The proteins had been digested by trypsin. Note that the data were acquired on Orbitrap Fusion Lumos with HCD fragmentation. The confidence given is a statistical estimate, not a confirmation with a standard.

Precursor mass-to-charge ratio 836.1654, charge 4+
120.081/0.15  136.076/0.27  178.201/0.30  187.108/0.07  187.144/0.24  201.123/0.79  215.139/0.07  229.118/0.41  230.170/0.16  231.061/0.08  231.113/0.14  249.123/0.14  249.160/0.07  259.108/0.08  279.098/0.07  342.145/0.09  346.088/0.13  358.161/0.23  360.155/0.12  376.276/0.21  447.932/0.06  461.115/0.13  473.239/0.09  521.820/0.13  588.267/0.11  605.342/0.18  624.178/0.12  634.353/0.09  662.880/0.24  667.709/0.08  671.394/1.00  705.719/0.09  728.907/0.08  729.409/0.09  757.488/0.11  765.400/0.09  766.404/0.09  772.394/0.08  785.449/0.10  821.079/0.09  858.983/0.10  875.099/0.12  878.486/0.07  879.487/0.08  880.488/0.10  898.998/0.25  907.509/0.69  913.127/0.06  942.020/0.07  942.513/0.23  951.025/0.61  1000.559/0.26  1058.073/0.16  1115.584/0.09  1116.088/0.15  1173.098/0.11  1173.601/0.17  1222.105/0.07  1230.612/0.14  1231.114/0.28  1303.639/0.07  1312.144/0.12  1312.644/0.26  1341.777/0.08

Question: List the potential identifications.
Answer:
1. DLEFTIYDDDDVSPFLDGLEERPQRK(tmt)	0.99

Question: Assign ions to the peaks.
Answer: y1 376.276, y4 757.488, y6++ 521.820, y9 1341.777, y9++ 671.394, y9+++ 447.932, y10++ 728.907, y11++ 785.449, y12++ 858.983, y13++ 907.509, y13+++ 605.342, y14++ 951.025, y14+++ 634.353, y15++ 1000.559, y16++ 1058.073, y16+++ 705.719, y17++ 1115.584, y18++ 1173.098, y19++ 1230.612, y20++ 1312.144, y20+++ 875.099, b2 229.118, b3 358.161, y9-NH3++ 662.880, y13-NH3++ 898.998, y14-H2O++ 942.020, y14-NH3++ 942.513, y19-NH3++ 1222.105, y20-NH3++ 1303.639, b5-H2O 588.267, a2 201.123, int. VS 187.108, int. TI-CO 187.144, int. TI 215.139, int. DD 231.061, int. FT-H2O 231.113, int. FT 249.123, int. YD 279.098, int. DDD 346.088, int. DDDD 461.115, int. PFLD 473.239, imm. F 120.081, imm. Y 136.076, cleaved tag 230.170, y10++ isotope 729.409, y17++ isotope 1116.088, y18++ isotope 1173.601, y19++ isotope 1231.114, y20++ isotope 1312.644